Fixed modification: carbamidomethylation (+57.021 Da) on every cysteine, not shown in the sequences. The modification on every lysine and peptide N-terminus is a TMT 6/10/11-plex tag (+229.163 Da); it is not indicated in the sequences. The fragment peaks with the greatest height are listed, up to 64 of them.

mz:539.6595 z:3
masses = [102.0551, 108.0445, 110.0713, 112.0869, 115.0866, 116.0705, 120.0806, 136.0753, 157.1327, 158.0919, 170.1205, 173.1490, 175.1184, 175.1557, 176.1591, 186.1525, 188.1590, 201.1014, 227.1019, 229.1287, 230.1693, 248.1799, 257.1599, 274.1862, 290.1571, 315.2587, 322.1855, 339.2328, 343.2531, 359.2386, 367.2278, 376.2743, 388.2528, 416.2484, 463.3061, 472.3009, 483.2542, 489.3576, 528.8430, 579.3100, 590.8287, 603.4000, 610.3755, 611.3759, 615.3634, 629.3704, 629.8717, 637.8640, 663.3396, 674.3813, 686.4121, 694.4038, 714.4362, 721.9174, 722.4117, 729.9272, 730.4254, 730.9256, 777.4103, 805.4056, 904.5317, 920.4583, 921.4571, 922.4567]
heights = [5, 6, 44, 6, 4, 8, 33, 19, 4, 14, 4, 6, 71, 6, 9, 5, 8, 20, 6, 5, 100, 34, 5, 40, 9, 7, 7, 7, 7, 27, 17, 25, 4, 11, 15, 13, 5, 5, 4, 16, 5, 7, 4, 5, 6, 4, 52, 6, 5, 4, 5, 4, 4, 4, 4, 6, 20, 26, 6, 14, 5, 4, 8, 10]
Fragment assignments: 175.1184 [y1]; 359.2386 [y3]; 674.3813 [y6]; 637.8640 [y9++]; 343.2531 [b1]; 472.3009 [b4++]; 528.8430 [b5++]; 629.8717 [b7++]; 686.4121 [b8++]; 158.0919 [y1-NH3]; 229.1287 [y2-NH3]; 315.2587 [a1]; 714.4362 [internal NKEL]; 102.0551 [imm(E)]; 112.0869 [imm(R-NH3)]; 230.1693 [cleaved tag]
Peptide: INKELSDLAR, probability 99%
Elemental formula: C65[13C]8H127N17[15N]2O21 | Calculated monoisotopic mass: 1615.9663 Da | Precursor error: -5.9 ppm | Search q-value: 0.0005 | Protein: Ubiquitin-conjugating enzyme E2 D3 (Ube2d3, P61079) | Residues: 6-15 | Order not shown by the fragments: N2-E4, S6-D7

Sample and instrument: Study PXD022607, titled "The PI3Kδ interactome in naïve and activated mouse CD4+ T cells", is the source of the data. Sample origin: Mus musculus. Recorded for this sample: material: CD4+ T cell blasts; extract: streptavidin affinity purification; mixed: p110δ-AviTag vs control pull-down, unstimulated vs TCR-stimulated. The sample was digested using trypsin. Mass spectrometer Q Exactive Plus, fragmentation HCD.